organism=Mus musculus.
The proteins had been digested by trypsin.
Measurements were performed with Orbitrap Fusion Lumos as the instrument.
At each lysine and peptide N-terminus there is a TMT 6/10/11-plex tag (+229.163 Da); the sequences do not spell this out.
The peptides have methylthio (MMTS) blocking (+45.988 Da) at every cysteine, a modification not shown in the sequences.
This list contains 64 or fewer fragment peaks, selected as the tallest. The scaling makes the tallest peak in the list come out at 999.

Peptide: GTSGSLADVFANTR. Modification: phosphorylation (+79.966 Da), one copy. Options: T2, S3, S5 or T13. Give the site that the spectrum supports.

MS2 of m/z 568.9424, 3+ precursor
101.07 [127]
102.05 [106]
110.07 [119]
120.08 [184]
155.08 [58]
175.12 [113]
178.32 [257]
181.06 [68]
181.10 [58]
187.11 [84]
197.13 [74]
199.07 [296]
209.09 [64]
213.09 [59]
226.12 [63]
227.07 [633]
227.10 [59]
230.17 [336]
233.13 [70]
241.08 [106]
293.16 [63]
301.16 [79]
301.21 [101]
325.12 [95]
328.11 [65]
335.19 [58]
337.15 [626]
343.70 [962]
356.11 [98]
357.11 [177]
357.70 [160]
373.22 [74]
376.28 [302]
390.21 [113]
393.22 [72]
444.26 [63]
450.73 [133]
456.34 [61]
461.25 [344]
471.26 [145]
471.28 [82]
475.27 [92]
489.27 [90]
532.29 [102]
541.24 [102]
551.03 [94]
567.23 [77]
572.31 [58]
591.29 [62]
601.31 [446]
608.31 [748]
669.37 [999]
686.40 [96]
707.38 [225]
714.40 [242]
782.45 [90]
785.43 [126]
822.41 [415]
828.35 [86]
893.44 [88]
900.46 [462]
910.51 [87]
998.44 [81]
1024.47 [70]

Modification at S5 explains b3 at 475.27 and b4 at 532.29; modification at S3 does not. A fit to b3 at 475.27 and b4 at 532.29 is obtained with S5 and not with T2. Putting the modification on S5 matches y4 at 461.25, y5 at 608.31 and y7 at 822.41; putting it on T13 does not. S5 is the modified position, so the peptide reads GTSGS(+79.97)LADVFANTR.

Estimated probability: 98%
Matched peaks: 175.12 [y1], 390.21 [y3], 461.25 [y4], 608.31 [y5], 707.38 [y6], 822.41 [y7], 893.44 [y8], 475.27 [b3], 532.29 [b4], 998.44 [b8], 591.29 [y5-NH3], 601.31 [b5-H3PO4], 714.40 [b6-H3PO4], 785.43 [b7-H3PO4], 900.46 [b8-H3PO4], 120.08 [imm. F], 230.17 [cleaved tag]